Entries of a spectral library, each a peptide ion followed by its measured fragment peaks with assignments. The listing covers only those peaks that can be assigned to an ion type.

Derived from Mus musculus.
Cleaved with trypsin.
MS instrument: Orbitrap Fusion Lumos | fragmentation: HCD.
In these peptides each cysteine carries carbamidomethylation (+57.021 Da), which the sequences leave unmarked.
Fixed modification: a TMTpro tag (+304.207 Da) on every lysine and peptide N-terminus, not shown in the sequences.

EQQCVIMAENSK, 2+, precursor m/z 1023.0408
434.255 58 b1
451.320 50 y1
538.356 59 y2
562.318 68 b2
652.393 38 y3
690.378 99 b3
781.449 34 y4
822.406 44 a4
850.407 100 b4
852.477 75 y5
949.475 95 b5
983.521 78 y6
1062.558 98 b6
1096.594 43 y7
1393.671 39 b9
Match confidence: almost certain